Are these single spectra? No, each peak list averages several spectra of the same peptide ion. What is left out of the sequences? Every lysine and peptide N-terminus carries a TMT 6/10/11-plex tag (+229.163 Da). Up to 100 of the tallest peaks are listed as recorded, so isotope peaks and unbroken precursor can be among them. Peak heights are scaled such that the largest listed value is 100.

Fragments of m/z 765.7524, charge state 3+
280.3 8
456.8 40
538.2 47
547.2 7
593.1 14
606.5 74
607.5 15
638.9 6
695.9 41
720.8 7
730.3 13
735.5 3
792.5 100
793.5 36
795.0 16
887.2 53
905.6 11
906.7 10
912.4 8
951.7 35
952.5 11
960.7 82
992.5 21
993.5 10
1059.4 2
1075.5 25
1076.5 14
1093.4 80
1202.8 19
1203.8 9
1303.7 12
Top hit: HSEFISYPISLWTEK, probability 99%
PTMs: only the fixed ones | Chemical formula: C103[13C]8H165N21[15N]2O29 | Matched intensity: 88% | Bond coverage: 7 of 14
Fragment assignments: y3 606.5, y4 792.5, y5 905.6, y6 992.5, y8 1202.8, b4 730.3, b7 1093.4, b7++ 547.2, b9 1303.7, b10++ 695.9, b14++ 960.7, y8-H2O++ 593.1, b7-H2O 1075.5, b7-H2O++ 538.2, b13-H2O++ 887.2, b14-H2O++ 951.7, b6-H2O or y13-H2O++ 912.4, y3 isotope 607.5, y4 isotope 793.5, y6 isotope 993.5, b7-H2O isotope 1076.5, y8 isotope 1203.8

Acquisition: Species: Zea mays. Method used for fragmentation: CID. Fragment masses are of low resolution, good to about 0.5 m/z.